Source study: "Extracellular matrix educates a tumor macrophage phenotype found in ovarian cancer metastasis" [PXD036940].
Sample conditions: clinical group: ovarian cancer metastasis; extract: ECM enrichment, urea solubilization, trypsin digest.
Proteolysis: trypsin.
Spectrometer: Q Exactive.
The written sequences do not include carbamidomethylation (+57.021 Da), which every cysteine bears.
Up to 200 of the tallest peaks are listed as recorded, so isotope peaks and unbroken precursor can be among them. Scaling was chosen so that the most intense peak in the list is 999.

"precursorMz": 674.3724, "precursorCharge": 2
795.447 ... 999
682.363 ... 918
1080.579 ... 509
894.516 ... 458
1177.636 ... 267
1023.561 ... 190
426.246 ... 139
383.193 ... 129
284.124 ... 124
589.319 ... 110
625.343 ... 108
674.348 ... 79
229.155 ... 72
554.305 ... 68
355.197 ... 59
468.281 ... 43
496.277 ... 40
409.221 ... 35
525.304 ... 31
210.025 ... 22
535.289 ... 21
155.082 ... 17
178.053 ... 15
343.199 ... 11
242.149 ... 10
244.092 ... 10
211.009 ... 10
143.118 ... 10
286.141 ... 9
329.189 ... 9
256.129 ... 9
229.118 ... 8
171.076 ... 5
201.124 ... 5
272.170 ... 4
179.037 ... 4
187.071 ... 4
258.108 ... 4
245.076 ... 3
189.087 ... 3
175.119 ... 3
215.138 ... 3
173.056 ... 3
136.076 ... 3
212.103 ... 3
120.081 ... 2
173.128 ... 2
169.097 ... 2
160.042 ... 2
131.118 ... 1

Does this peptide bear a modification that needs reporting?
No, none.

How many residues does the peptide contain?
14 amino acid residues.

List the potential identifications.
GLPGEVLGAQPGPR, probability 99%

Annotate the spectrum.
143.12 a2; 155.08 int PG; 175.12 y1; 187.07 int GE; 201.12 int EV-CO; 229.12 int EV; 242.15 int LGA; 272.17 y2; 284.12 int PGE; 286.14 int GEV; 329.19 y3; 383.19 int PGEV; 409.22 y4-NH3; 426.25 y4; 496.28 int PGEVL; 535.29 b6-H2O; 554.31 y5; 589.32 y12++; 625.34 y6; 682.36 y7; 795.45 y8; 894.52 y9; 1023.56 y10; 1080.58 y11; 1177.64 y12

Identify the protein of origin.
Collagen alpha-2(IV) chain (COL4A2, P08572), residues 771 to 784.

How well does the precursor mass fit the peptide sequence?
The m/z should be 674.3726 in theory, so the error is -0.3 ppm.

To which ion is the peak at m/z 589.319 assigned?
Peak at m/z 589.319, assigned y12++: the last 12 residues (PGEVLGAQPGPR), charge 2+.

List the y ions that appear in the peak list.
y1, y2, y3, y4, y5, y6, y7, y8, y9, y10, y11 and y12.